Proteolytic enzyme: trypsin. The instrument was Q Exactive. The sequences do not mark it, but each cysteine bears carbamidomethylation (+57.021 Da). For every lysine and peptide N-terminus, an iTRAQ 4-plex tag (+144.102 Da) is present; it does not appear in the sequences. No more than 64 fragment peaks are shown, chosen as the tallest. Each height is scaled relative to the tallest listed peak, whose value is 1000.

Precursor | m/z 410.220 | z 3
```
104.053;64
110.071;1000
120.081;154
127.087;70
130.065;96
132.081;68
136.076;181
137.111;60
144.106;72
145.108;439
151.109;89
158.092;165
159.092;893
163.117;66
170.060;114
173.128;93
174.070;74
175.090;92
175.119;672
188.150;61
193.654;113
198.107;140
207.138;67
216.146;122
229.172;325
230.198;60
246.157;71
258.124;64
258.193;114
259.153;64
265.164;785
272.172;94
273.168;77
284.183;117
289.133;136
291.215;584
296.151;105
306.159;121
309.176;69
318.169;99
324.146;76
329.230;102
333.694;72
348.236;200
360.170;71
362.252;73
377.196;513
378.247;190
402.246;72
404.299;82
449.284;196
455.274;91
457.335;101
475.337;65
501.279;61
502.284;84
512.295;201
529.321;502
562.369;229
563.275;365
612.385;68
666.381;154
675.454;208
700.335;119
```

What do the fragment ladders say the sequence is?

Precursor: m/z 410.220; charge: 3+; neutral mass: 1227.638 Da.

y ladder as read from the C-terminus, with water plus a proton (19.018) as the base:
y1 175.119: +156.101 = R
y2 306.159: +131.040 = M
y3 377.196: +71.037 = A
y4 563.275: +186.079 = W
y5 700.335: +137.060 = H
The gap from the last y ion to the whole peptide (MH+) is 528.31, which corresponds to an unread stretch

b ions, from the N-terminus, starting at a proton (1.007):
b ion 529.321: +528.314 = an unread stretch
b ion 666.381: +137.060 = H

The steps fix [528.314]HWAMR, where a mass stands for residues that they leave open.

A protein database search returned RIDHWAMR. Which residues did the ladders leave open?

[iTRAQ4plex]-RID accounts for the 528.314 gap (calc. 528.314).
Total: 1227.642 Da calculated, 1227.638 Da from the precursor.

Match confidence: near certain, 99%
Peak labels:
y1: 175.119
y2: 306.159
y3: 377.196
y4: 563.275
y5: 700.335
b1^2: 151.109
b3: 529.321
b3^2: 265.164
b4: 666.381
b4^2: 333.694
y1-17: 158.092
y2-17: 289.133
y3-17: 360.170
b3-17: 512.295
int(WA): 258.124
int(HW-28): 296.151
int(HW): 324.146
immonium M: 104.053
immonium H: 110.071
immonium W: 159.092
intact tag: 145.108